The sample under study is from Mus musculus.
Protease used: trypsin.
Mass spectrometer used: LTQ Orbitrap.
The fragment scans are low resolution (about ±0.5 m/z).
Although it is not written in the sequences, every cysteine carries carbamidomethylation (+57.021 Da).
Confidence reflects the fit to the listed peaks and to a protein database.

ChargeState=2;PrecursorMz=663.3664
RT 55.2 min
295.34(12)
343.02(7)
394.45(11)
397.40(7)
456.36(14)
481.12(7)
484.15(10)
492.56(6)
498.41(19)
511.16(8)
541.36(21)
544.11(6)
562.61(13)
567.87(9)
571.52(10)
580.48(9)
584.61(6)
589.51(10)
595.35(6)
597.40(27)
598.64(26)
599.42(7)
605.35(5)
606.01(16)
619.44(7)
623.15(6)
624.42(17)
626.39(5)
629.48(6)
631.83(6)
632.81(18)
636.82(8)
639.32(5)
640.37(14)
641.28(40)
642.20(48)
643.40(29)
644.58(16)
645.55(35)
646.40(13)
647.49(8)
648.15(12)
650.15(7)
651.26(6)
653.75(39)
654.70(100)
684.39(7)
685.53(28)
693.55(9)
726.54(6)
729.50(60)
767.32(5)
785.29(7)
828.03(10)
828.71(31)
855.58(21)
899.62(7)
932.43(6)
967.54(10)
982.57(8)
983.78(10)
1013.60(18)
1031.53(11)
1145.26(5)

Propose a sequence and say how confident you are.
ALQNAVSTFVNR(+6)
Certainty: 99%
Could also be: none

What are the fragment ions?
y(2) or b(3)-H2O at 295.34, y(3) at 394.45, b(5) at 498.41, y(4) at 541.36, y(10)++ at 571.52, b(6)-NH3 at 580.48, b(6) at 597.40, y(5)-H2O at 624.42, p-H2O++ at 654.70, b(7) at 684.39, y(6) at 729.50, y(7) at 828.71, y(8) at 899.62, b(9) at 932.43, y(9) at 1013.60, b(10) at 1031.53

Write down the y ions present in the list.
y3, y4, y6, y7, y8, y9 and y10.

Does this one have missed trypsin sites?
No missed sites.

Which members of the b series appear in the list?
b5, b6, b7, b9 and b10.

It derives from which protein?
Hepatocyte growth factor-regulated tyrosine kinase substrate (Hgs, Q99LI8), residues 409 to 420.